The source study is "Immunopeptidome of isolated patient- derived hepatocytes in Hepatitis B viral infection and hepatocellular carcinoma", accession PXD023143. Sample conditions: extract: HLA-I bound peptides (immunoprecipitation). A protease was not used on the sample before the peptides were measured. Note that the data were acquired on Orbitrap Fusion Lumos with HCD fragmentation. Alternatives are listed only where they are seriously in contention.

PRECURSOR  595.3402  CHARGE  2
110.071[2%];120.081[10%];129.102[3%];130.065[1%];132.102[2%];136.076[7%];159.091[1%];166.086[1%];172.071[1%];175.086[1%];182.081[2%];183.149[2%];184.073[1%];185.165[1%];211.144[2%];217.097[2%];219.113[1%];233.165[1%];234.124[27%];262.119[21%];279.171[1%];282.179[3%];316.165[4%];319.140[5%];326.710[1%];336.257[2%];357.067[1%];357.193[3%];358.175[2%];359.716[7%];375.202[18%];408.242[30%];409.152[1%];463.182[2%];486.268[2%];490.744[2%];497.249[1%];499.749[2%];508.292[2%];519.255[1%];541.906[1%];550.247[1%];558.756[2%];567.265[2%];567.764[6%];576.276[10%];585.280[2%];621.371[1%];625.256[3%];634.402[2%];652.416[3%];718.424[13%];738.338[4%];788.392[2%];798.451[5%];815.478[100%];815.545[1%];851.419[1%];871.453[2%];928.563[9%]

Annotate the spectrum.
815.478 y7, 408.242 y7++, 234.124 a2, 262.119 b2, 375.202 b3, 718.424 y6, 120.081 imm F, 928.563 y8, 136.076 imm Y, 359.716 y6++, 798.451 y7-NH3, 357.193 b3-H2O, 634.402 internal PPIVAR, 358.175 b3-NH3, 183.149 internal IP-CO, 508.292 y4, 182.081 y1, 211.144 internal IP, 621.371 y5

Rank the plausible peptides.
NFIPPIVARY (0.99)

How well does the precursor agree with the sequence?
The m/z should be 595.3400 in theory, so the error is +0.3 ppm.

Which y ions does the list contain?
y1, y4, y5, y6, y7 and y8.

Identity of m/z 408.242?
m/z 408.242 is identified as y7++, representing the last 7 residues (PPIVARY), charge 2+.